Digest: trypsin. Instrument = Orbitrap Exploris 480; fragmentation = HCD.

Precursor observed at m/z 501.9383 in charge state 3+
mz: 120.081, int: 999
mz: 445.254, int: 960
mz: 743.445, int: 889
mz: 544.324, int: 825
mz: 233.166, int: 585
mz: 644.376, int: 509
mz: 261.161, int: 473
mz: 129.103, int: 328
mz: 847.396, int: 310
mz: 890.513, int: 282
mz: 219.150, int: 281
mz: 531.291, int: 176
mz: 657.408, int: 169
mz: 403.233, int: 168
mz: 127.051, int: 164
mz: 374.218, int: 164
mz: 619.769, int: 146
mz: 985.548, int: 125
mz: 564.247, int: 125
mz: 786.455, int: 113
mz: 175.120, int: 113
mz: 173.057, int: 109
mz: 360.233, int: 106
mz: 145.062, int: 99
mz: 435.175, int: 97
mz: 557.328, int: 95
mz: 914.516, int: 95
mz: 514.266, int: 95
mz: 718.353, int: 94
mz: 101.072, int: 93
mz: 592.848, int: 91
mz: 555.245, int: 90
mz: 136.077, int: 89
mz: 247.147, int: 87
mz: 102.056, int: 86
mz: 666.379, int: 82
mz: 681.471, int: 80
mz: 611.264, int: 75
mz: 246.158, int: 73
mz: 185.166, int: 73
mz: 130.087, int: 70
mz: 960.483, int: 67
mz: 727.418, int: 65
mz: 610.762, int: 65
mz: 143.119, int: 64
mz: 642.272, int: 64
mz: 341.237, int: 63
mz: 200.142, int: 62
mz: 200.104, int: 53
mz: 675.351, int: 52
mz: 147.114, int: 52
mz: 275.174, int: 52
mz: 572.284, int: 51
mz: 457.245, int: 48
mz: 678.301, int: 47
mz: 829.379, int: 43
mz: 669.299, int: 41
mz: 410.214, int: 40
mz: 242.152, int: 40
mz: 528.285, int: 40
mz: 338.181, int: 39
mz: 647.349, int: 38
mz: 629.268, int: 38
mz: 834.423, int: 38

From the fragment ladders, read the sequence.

The uncharged mass of the precursor at m/z 501.9383 (3+) is 1502.793 Da.

From the C-terminus, the y series, with water plus one proton (19.018) as its origin:
y1 175.120: +156.102 = R
y2 246.158: +71.038 = A
y3 374.218: +128.060 = Q
y4 445.254: +71.036 = A
y5 544.324: +99.070 = V
y6 657.408: +113.084 = L/I
y7 786.455: +129.047 = E
y8 914.516: +128.061 = Q
y9 985.548: +71.032 = A
Gap between the last y ion and the whole peptide (MH+): 518.25 = an unresolved gap

Series: b; read from: N-terminus; start: a proton (1.007):
b2 173.057: +172.050 = possibly D + G (order not shown)
b(n) 718.353: +545.296 = an unresolved gap
b(n) 847.396: +129.043 = E
b(n) 960.483: +113.087 = L/I

From b 173.057, y 985.548 and the neutral mass: 346.20 = an unresolved gap

These steps get as far as [172.050 Da][346.20 Da]AQELVAQAR, leaving the gaps open. L stands for leucine or isoleucine, which have the same mass.

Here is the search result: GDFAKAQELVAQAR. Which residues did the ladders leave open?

172.050 = GD (calculated 172.048)
346.20 = FAK (calculated 346.200)
Its calculated mass is 1502.784 Da, and the precursor gives 1502.793.

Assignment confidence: 99%
Peaks accounted for: {"imm. Q": 101.072, "imm. E": 102.056, "imm. F": 120.081, "a2": 145.062, "b2": 173.057, "y1": 175.120, "internal-AQ": 200.104, "internal-AK": 200.142, "y2": 246.158, "y3": 374.218, "y4": 445.254, "internal-KAQE": 457.245, "y5": 544.324, "y10++": 557.328, "b6-H2O": 572.284, "y11++": 592.848, "y6": 657.408, "y12++": 666.379, "b7": 718.353, "y7": 786.455, "b8-H2O": 829.379, "b8": 847.396, "y8": 914.516, "b9": 960.483, "y9": 985.548}
Apparently also in the isolation window: IFVLQGAAGK [z=2] - y1 147.114, b2 261.161, y3 275.174, b3 360.233, y5 403.233, y6 531.291, y7 644.376, y8 743.445, y9 890.513